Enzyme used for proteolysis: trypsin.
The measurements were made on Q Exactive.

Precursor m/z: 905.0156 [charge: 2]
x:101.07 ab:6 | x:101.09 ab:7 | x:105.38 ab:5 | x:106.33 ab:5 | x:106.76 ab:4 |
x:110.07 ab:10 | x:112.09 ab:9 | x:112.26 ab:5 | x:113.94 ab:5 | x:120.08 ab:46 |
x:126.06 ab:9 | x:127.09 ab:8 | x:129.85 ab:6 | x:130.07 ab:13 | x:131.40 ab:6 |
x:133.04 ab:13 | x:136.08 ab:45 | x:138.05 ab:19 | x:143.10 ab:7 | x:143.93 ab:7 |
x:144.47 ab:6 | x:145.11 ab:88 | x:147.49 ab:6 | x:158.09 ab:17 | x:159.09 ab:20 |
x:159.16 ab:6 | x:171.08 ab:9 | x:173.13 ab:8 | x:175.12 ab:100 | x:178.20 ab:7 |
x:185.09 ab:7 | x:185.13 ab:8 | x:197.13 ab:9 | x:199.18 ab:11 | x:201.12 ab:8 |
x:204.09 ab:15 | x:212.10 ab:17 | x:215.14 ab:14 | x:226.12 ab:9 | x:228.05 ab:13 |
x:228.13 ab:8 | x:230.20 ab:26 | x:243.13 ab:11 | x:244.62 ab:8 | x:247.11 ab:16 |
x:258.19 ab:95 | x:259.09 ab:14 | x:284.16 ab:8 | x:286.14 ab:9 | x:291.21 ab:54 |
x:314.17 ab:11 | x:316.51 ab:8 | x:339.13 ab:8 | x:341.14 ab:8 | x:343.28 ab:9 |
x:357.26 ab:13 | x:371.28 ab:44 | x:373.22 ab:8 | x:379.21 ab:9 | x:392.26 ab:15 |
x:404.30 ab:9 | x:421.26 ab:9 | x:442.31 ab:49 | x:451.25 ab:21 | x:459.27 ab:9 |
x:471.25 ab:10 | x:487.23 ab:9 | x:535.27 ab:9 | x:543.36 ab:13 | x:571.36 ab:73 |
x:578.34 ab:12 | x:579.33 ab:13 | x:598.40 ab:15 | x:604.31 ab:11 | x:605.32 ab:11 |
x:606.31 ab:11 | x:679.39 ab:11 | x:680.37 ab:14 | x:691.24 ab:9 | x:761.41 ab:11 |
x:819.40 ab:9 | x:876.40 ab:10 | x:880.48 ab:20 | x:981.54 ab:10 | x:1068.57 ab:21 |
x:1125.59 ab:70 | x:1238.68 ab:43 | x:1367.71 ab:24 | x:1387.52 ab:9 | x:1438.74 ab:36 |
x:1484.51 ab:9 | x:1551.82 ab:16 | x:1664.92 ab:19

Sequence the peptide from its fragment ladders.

Precursor m/z 905.0156 at 2+ works out to 1808.017 Da neutral mass.

From the C-terminus, the y series, with water plus one proton (19.018) as its origin:
y1 175.12: +156.10 = R
y3 379.21: +204.09 = maybe F + G; order not shown
y5 579.33: +200.12 = maybe L/I + S, or T + V; order not shown
y6 680.37: +101.04 = T
y8 880.48: +200.11 = maybe L/I + S, or T + V; order not shown
y9 981.54: +101.06 = T
y10 1068.57: +87.03 = S
y11 1125.59: +57.02 = G
y12 1238.68: +113.09 = L/I
y13 1367.71: +129.03 = E
y14 1438.74: +71.03 = A
y15 1551.82: +113.08 = L/I
End of the y ladder to MH+: 257.20 = L/I with the terminal +144.10

With a proton (1.007) as the starting point, the b ladder from the N-terminus reads:
b1 258.19: +257.18 = L/I with the terminal +144.10
b2 371.28: +113.09 = L/I
b3 442.31: +71.03 = A
b4 571.36: +129.05 = E

So far the sequence reads (+144.10)-LLAELGST(200.11 Da)T(200.12 Da)(204.09 Da)R, with masses in place of the unread parts. I and L are not distinguished.

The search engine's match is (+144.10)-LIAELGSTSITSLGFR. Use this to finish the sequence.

200.11: SI, 200.116 by calculation
200.12: SL, 200.116 by calculation
204.09: GF, 204.090 by calculation
The whole peptide comes to 1808.017 Da, against 1808.017 measured.

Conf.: 0.99
Identified fragments:
y1 +R: 175.12
y3 +GF: 379.21
y5 +SL: 579.33
y6 +T: 680.37
y8 +SI: 880.48
y9 +T: 981.54
y10 +S: 1068.57
y11 +G: 1125.59
y12 +L: 1238.68
y13 +E: 1367.71
y14 +A: 1438.74
y15 +I: 1551.82
b1 +(+144.10)-L: 258.19
b2 +I: 371.28
b3 +A: 442.31
b4 +E: 571.36
y1-17: 158.09
a1: 230.20
a2: 343.28
a4: 543.36
int. SI-28: 173.13
int. IA: 185.13
int. IT-18: 197.13
int. SI: 201.12
int. IT: 215.14
int. EL: 243.13
int. IAE: 314.17
R-17 immonium: 112.09
F immonium: 120.08
intact tag: 145.11